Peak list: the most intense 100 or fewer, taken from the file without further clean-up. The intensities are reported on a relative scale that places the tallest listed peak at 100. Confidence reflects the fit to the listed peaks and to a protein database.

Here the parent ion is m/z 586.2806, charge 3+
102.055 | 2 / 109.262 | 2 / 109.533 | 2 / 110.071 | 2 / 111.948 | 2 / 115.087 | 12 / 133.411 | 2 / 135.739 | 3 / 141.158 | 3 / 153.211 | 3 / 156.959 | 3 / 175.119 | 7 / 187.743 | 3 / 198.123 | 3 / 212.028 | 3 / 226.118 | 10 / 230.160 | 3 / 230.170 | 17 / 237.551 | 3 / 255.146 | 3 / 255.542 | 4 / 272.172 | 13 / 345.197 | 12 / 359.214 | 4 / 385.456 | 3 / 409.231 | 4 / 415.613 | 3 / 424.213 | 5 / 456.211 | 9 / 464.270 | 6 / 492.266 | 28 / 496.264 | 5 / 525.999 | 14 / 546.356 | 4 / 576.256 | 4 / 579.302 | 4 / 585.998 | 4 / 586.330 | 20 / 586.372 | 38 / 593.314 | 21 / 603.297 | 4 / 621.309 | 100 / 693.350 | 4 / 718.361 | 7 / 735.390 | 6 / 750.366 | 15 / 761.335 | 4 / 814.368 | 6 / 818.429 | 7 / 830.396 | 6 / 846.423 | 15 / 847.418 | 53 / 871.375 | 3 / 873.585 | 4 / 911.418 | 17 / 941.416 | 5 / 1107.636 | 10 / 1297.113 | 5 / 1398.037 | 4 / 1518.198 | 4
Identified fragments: [(175.119, "y1"), (272.172, "y2"), (409.231, "y3"), (496.264, "y4"), (814.368, "y7"), (911.418, "y8"), (456.211, "y8(2+)"), (345.197, "b1"), (492.266, "b2"), (621.309, "b3"), (718.361, "b4"), (846.423, "b5"), (255.146, "y2-NH3"), (579.302, "y5-CH4SO"), (750.366, "y7-CH4SO"), (847.418, "y8-CH4SO"), (424.213, "y8-CH4SO(2+)"), (603.297, "b3-H2O"), (464.270, "a2"), (593.314, "a3"), (818.429, "a5"), (198.123, "int. PQ-CO"), (226.118, "int. PQ"), (102.055, "Imm-E"), (110.071, "Imm-H"), (230.170, "cleaved tag")]
Candidate sequences: {"(+229.16)-DFEPQPGNM(+15.99)SHPR": "85%", "(+229.16)-DFEPQP(+15.99)GNMSHPR": "10%"}
Same sequence; the site is what is uncertain.
Modifications: a TMT 6/10/11-plex tag on the N-terminus and oxidation on M9 | Chemical formula: C72[13C]4H114N21[15N]O24S | Theoretical neutral mass: 1755.8202 Da | Cleavages seen: 10 of 12 | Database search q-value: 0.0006 | Protein match: Ubiquitin carboxyl-terminal hydrolase 7 (USP7, A0A8C0Q4X8) | Protein's organism: Canis lupus | Stretches of unproven order: G7-M9

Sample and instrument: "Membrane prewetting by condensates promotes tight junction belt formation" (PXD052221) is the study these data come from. The analysed material came from Canis lupus familiaris. Recorded for this sample: strain: MDCK-II. Digest: trypsin. Instrument used: Orbitrap Fusion Lumos.